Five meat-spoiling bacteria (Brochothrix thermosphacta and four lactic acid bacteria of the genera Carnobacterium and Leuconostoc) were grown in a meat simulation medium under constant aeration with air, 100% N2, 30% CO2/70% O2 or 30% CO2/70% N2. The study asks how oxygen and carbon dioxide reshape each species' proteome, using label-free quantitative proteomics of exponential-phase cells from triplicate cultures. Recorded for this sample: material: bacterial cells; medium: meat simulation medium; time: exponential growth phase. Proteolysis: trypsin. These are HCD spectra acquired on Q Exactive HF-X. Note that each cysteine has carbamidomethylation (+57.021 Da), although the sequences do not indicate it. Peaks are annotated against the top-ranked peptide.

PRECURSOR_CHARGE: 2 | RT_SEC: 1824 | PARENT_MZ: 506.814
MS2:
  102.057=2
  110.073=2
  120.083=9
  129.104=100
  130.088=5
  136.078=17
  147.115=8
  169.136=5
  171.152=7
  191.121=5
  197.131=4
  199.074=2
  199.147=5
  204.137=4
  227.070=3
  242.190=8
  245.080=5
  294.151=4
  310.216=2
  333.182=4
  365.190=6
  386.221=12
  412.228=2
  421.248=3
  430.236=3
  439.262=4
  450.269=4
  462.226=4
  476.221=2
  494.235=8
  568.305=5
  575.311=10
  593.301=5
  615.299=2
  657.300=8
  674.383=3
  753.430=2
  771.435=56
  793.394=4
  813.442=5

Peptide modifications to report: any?
No, none.

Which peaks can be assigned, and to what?
imm E 102.057 | y1-H2O 129.104 | y1-NH3 130.088 | y1 147.115 | y2 204.137 | b2 242.190 | internal PVL 310.216 | y3 333.182 | y7++ 386.221 | internal PVLE 439.262 | y8++ 450.269 | y4 462.226 | internal PVLEE 568.305 | y5 575.311 | y6 674.383 | y7-H2O 753.430 | y7 771.435

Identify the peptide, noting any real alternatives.
IKPVLEEGK
Confidence: 0.99
Next best: nothing close

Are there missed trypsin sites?
It has none.

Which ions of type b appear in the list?
b2.

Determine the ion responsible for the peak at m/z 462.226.
At m/z 462.226 the ion is y4, which denotes the last 4 residues (EEGK), charge 1+.